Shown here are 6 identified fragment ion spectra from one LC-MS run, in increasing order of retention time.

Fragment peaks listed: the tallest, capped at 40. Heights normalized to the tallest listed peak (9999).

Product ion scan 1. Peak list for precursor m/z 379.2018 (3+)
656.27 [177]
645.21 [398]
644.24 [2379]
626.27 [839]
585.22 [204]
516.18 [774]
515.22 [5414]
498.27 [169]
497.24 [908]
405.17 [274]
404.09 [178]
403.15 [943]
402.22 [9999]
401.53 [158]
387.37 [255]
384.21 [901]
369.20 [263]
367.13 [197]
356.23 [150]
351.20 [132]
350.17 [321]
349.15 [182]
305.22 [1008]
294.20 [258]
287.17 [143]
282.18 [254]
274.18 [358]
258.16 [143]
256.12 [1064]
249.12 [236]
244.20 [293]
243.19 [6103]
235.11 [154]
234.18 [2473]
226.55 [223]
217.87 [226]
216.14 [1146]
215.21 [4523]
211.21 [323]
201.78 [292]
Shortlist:
1) QHTIAYQFK [90%]
Elemental formula: C53H78N14O14
Precursor error: +1.2 ppm
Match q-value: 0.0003
Protein's organism: Bacillus subtilis
Neutral mass: 1134.584 Da
Residues the ladder does not order: Q1-A5, Y6-Q7, F8-K9
Peak identities: y2 at 294.20, y4 at 585.22, y3-NH3 at 405.17, b2-NH3 at 249.12, b3-NH3 at 350.17

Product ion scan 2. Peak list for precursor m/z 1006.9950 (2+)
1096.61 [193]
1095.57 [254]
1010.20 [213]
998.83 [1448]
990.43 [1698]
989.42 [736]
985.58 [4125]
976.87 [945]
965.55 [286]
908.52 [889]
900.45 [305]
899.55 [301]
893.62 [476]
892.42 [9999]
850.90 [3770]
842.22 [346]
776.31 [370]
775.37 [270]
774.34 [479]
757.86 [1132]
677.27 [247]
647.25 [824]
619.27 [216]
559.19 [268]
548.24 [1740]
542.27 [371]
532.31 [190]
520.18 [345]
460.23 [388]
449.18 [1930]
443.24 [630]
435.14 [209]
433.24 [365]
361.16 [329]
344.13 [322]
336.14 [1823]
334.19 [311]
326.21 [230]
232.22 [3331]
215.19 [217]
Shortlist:
1) TPDGEFRDIAHPINSSTR [90%]
Elemental formula: C85H133N27O30
Precursor error: +2.1 ppm
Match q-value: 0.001
Neutral mass: 2011.975 Da
Residues the ladder does not order: T1-D3, G4-E5, R7-D8, I9-H11, I13-R18
Peak identities: y6 at 677.27, y7 at 774.34, y10 at 1095.57, y10²⁺ at 548.24, y13²⁺ at 757.86, y15²⁺ at 850.90, b6 at 647.25, y4-NH3 at 433.24, y9-NH3 at 965.55, b8-H2O at 900.45, a6 at 619.27, prec-NH3²⁺ at 998.83, y10+i at 1096.61

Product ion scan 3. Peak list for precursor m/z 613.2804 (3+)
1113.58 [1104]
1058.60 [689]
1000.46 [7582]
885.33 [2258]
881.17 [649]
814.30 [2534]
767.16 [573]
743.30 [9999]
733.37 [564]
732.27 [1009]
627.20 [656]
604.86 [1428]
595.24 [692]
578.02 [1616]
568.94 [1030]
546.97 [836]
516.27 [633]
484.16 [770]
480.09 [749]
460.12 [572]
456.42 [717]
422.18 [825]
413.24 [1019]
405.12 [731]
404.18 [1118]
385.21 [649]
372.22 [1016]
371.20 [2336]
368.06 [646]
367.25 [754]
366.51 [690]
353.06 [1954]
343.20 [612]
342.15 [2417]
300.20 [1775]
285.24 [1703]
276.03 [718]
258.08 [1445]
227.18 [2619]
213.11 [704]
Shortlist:
1) HFHM[+15.9949]YPELSFQEEK [90%]
Elemental formula: C84H116N20O25S
Precursor error: +2.9 ppm
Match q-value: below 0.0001
Protein's organism: Bacillus subtilis
Neutral mass: 1836.819 Da
Residues the ladder does not order: H1-H3, M4-Y5, P6-L8, S9-E12, E13-K14
Peak identities: y2 at 276.03, y6 at 767.16, b3 at 422.18, b5 at 732.27, y2-H2O at 258.08, y4-NH3 at 516.27, b3-H2O at 404.18, b2 or b4²⁺ at 285.24, b5+i at 733.37

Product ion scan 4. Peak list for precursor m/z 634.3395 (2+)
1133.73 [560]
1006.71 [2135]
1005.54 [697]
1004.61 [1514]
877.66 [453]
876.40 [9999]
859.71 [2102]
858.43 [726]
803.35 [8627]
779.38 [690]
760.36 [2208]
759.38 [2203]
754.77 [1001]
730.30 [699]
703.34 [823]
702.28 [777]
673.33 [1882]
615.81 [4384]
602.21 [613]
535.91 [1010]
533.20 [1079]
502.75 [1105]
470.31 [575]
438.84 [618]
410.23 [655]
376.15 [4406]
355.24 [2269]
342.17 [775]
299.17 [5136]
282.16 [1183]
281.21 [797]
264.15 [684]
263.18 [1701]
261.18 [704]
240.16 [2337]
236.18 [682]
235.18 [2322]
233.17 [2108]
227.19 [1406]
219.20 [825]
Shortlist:
1) YVFVGPSITER [90%]
Elemental formula: C59H90N14O17
Precursor error: +2.8 ppm
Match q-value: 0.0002
Protein's organism: Bacillus subtilis
Neutral mass: 1266.664 Da
Residues the ladder does not order: Y1-V2, P6-R11
Peak identities: y6 at 702.28, y7 at 759.38, y8 at 858.43, b2 at 263.18, b3 at 410.23, a2 at 235.18

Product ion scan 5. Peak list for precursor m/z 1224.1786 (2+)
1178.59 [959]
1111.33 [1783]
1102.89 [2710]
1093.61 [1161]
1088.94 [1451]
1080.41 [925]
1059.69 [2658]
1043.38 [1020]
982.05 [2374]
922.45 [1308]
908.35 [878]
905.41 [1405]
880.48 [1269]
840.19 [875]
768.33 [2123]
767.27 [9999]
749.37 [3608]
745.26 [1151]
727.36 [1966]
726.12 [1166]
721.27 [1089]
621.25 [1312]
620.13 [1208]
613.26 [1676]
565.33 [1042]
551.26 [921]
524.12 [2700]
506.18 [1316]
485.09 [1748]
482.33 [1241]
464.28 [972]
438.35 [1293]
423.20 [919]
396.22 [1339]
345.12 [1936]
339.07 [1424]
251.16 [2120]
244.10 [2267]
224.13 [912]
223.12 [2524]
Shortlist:
1) LLGNSPLQVHFTFLIPSTHTPK [90%]
Elemental formula: C115H179N29O30
Precursor error: +2.2 ppm
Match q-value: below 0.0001
Protein's organism: Bacillus subtilis
Neutral mass: 2446.343 Da
Residues the ladder does not order: G3-S5, P6-V9, T12-L14, P16-T18, P21-K22
Peak identities: y2 at 244.10, y3 at 345.12, y4 at 482.33, y7 at 767.27, y8 at 880.48, y11²⁺ at 621.25, y17²⁺ at 982.05, y20²⁺ at 1111.33, b5 at 485.09, b9 at 922.45, b10 at 1059.69, y4-H2O at 464.28, y7-H2O at 749.37, b9-NH3 at 905.41, b6-NH3 or y5-H2O at 565.33, y7+i at 768.33

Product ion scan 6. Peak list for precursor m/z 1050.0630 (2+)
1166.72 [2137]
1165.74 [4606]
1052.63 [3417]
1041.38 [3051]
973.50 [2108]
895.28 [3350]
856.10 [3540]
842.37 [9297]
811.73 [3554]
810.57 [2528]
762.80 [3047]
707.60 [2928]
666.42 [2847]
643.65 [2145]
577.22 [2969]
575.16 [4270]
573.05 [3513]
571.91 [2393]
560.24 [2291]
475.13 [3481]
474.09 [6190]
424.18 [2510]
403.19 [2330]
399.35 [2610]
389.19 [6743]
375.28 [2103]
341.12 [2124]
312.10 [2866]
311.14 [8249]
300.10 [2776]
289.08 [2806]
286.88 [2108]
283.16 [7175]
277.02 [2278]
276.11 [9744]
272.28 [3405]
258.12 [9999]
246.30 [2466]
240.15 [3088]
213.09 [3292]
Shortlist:
1) YFYVLRPILAC[+57.0215]QWIEK [99%]
Elemental formula: C102H151N23O23S
Precursor error: +1.9 ppm
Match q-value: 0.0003
Protein's organism: Bacillus subtilis
Neutral mass: 2098.111 Da
Residues the ladder does not order: Y1-F2, P7-I8, A10-Q12, E15-K16
Peak identities: y2 at 276.11, y3 at 389.19, y4 at 575.16, y11²⁺ at 707.60, y14²⁺ at 895.28, b2 at 311.14, b3 at 474.09, b4 at 573.05, b6 at 842.37, b8 at 1052.63, b9 at 1165.74, b13²⁺ at 856.10, y9-H2O²⁺ at 571.91, a2 at 283.16, prec-H2O²⁺ at 1041.38, b9+i at 1166.72

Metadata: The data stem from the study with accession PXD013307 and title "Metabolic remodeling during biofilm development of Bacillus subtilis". The sample material stems from Bacillus subtilis subsp. subtilis NCIB 3610 = ATCC 6051 = DSM 10. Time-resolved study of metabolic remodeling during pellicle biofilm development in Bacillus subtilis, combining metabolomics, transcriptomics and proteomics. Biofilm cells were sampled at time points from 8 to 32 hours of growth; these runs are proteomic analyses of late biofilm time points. The sample: strain: NCIB 3610; material: pellicle biofilm cells; time: 28 h. Protease used: trypsin. Fragment ions were generated by HCD. MS2 resolution: low (0.5 m/z tolerance).